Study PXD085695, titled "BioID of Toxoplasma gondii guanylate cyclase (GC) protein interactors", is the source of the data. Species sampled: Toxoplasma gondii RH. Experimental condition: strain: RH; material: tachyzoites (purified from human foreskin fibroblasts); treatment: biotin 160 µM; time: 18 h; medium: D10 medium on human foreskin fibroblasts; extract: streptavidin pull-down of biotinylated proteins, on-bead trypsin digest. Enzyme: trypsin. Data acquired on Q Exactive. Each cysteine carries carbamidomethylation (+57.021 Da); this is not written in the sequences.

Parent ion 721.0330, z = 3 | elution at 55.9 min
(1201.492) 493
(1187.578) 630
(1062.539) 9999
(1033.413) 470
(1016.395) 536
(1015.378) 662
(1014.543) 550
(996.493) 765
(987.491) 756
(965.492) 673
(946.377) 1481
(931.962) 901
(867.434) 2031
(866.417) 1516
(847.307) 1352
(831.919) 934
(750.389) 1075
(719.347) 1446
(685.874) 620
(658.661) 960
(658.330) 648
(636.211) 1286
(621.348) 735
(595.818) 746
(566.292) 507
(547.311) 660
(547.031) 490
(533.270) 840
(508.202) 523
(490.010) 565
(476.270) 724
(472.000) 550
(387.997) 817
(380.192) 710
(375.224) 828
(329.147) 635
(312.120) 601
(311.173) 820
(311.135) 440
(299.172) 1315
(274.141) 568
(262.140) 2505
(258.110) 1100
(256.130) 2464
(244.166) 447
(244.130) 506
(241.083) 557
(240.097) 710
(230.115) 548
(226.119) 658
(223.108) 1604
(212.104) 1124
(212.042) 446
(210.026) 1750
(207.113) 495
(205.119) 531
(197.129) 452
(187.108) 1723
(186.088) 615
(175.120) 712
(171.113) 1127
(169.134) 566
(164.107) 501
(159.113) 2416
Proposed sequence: AVQEAYEEARPLQEATIDK, 99%
Elemental formula: C93H149N25O34; Theoretical neutral mass: 2160.0699 Da; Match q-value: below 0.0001; Precursor neutral mass: 2160.077 Da; Order taken from the database: A1-V2, A9-R10, P11-E14, D18-K19
Fragment assignments: [(262.14, "y2"), (375.22, "y3"), (476.27, "y4"), (547.31, "y5"), (1014.54, "y9"), (621.35, "y11^2"), (685.87, "y12^2"), (750.39, "y13^2"), (831.92, "y14^2"), (867.43, "y15^2"), (931.96, "y16^2"), (171.11, "b2"), (299.17, "b3"), (244.13, "y2-H2O"), (311.14, "internal QEA-H2O"), (329.15, "internal QEA")]